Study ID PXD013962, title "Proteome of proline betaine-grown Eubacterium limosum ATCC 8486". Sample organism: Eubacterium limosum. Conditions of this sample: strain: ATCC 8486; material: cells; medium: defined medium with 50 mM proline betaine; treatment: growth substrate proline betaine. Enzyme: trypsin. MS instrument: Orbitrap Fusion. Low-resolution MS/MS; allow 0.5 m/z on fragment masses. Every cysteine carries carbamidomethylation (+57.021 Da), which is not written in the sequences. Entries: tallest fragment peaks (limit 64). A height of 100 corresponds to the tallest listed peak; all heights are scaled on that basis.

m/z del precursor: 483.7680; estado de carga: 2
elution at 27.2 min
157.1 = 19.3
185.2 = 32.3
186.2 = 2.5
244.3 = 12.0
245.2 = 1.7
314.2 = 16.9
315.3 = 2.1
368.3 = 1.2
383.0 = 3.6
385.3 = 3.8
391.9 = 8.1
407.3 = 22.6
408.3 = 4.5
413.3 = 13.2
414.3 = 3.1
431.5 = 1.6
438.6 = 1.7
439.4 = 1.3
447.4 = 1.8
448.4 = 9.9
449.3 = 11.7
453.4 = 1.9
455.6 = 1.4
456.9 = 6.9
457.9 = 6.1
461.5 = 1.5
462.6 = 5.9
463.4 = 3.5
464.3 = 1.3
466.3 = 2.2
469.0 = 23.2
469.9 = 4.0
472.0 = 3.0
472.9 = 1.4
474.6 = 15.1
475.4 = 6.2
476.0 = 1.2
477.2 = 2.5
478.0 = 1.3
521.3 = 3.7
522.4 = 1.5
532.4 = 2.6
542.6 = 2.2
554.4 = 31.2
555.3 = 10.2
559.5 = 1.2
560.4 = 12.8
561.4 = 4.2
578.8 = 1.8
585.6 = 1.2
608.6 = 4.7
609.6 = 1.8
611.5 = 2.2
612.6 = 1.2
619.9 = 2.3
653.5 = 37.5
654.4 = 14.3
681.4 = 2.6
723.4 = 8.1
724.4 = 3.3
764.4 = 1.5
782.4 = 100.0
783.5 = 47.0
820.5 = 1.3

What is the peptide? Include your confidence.
1. ALEVFYPK (confidence 99%)

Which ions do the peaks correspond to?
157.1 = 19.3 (a2)
185.2 = 32.3 (b2)
186.2 = 2.5 (unassigned)
244.3 = 12.0 (y2)
245.2 = 1.7 (unassigned)
314.2 = 16.9 (b3)
315.3 = 2.1 (unassigned)
368.3 = 1.2 (unassigned)
383.0 = 3.6 (unassigned)
385.3 = 3.8 (a4)
391.9 = 8.1 (y6++)
407.3 = 22.6 (y3)
408.3 = 4.5 (y3 isotope)
413.3 = 13.2 (b4)
414.3 = 3.1 (b4 isotope)
431.5 = 1.6 (unassigned)
438.6 = 1.7 (unassigned)
439.4 = 1.3 (unassigned)
447.4 = 1.8 (unassigned)
448.4 = 9.9 (y7++)
449.3 = 11.7 (unassigned)
453.4 = 1.9 (unassigned)
455.6 = 1.4 (unassigned)
456.9 = 6.9 (unassigned)
457.9 = 6.1 (unassigned)
461.5 = 1.5 (unassigned)
462.6 = 5.9 (unassigned)
463.4 = 3.5 (unassigned)
464.3 = 1.3 (unassigned)
466.3 = 2.2 (unassigned)
469.0 = 23.2 (unassigned)
469.9 = 4.0 (unassigned)
472.0 = 3.0 (unassigned)
472.9 = 1.4 (unassigned)
474.6 = 15.1 (p-H2O++)
475.4 = 6.2 (unassigned)
476.0 = 1.2 (unassigned)
477.2 = 2.5 (unassigned)
478.0 = 1.3 (unassigned)
521.3 = 3.7 (unassigned)
522.4 = 1.5 (unassigned)
532.4 = 2.6 (a5)
542.6 = 2.2 (unassigned)
554.4 = 31.2 (y4)
555.3 = 10.2 (y4 isotope)
559.5 = 1.2 (unassigned)
560.4 = 12.8 (b5)
561.4 = 4.2 (b5 isotope)
578.8 = 1.8 (unassigned)
585.6 = 1.2 (unassigned)
608.6 = 4.7 (unassigned)
609.6 = 1.8 (unassigned)
611.5 = 2.2 (unassigned)
612.6 = 1.2 (unassigned)
619.9 = 2.3 (unassigned)
653.5 = 37.5 (y5)
654.4 = 14.3 (y5 isotope)
681.4 = 2.6 (unassigned)
723.4 = 8.1 (b6)
724.4 = 3.3 (b6 isotope)
764.4 = 1.5 (unassigned)
782.4 = 100.0 (y6)
783.5 = 47.0 (y6 isotope)
820.5 = 1.3 (unassigned)

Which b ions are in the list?
b2, b3, b4, b5 and b6.